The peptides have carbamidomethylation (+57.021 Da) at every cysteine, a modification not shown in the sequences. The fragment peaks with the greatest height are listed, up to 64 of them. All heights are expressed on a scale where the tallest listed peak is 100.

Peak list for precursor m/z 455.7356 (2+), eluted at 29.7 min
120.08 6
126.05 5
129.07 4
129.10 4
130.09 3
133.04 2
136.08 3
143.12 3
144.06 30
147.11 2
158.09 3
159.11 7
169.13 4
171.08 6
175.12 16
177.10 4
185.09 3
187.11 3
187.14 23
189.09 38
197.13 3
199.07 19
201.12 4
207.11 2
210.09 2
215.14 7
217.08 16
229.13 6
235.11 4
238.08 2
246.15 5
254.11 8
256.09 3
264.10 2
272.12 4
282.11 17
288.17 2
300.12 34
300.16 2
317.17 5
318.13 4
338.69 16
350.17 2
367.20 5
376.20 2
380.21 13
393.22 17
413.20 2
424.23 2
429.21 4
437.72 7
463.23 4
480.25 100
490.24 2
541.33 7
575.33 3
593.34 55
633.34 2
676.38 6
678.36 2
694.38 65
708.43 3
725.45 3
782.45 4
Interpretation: DTTLSFAR, 99%
Formula: C39H63N11O14; Calculated mass: 909.4556 Da; Bonds covered: 6 of 7; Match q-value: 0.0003; Protein: Uncharacterized helicase C28H8.3 (C28H8.3, Q09475); Protein positions: 175-182; Observed mass: 909.457 Da; Order not shown by the fragments: D1-T2
Peaks accounted for: [(175.12, "y1"), (246.15, "y2"), (393.22, "y3"), (480.25, "y4"), (593.34, "y5"), (694.38, "y6"), (217.08, "b2"), (318.13, "b3"), (158.09, "y1-NH3"), (229.13, "y2-NH3"), (376.20, "y3-NH3"), (463.23, "y4-NH3"), (575.33, "y5-H2O"), (288.17, "y5-H2O²⁺"), (676.38, "y6-H2O"), (338.69, "y6-H2O²⁺"), (199.07, "b2-H2O"), (300.12, "b3-H2O"), (413.20, "b4-H2O"), (189.09, "a2"), (187.14, "internal TL-CO"), (197.13, "internal TL-H2O"), (201.12, "internal LS"), (207.11, "internal SF-CO"), (215.14, "internal TL"), (235.11, "internal SF"), (120.08, "imm F")]

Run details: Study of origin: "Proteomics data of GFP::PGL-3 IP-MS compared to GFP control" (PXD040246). Biological source: Caenorhabditis elegans. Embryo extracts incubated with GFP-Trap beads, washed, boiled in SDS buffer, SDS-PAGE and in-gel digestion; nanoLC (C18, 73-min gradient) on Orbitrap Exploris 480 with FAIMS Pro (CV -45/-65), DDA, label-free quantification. Recorded for this sample: material: embryos; treatment: heat stress (26 °C); extract: GFP-Trap immunoprecipitation. Proteins were digested with trypsin. MS/MS on Orbitrap Exploris 480, fragmentation by HCD.